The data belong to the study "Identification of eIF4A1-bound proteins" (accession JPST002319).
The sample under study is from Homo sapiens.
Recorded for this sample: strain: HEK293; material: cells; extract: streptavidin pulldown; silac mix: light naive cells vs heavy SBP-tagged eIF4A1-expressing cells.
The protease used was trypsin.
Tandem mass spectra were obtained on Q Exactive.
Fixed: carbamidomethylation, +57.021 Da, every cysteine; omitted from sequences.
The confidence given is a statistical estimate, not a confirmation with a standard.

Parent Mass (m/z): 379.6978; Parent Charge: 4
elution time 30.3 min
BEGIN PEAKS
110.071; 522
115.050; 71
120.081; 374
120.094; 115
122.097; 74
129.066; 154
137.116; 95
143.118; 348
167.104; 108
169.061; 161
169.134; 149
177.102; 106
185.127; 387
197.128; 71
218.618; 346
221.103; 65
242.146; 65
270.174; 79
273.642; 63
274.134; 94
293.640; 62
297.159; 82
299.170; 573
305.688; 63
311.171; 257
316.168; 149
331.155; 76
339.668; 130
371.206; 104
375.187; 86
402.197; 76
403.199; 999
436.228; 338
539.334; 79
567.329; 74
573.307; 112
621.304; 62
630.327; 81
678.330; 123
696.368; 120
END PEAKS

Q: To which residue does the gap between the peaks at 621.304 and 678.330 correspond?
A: The gap amounts to 57.026; the matching residue is glycine (G) at residue mass 57.021.

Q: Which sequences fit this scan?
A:
1) AGFR(+10.01)PVEAGGQHGGR(+10.01)	99%

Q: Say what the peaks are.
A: 110.071 [immonium H], 115.050 [GG internal], 120.081 [immonium F], 129.066 [b2], 169.134 [PV-CO internal], 185.127 [y1], 197.128 [PV internal], 218.618 [y4++], 242.146 [y2], 274.134 [y5-NH3++], 299.170 [y3], 311.171 [b6-NH3++], 331.155 [y7-NH3++], 339.668 [y7++], 371.206 [GFR(+10.01) internal], 375.187 [y8++], 436.228 [y4], 621.304 [y6], 678.330 [y7]

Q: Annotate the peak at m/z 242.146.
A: m/z 242.146 represents y2, namely the last 2 residues (GR), charge 1+.

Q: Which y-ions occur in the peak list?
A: y1, y2, y3, y4, y6, y7 and y8.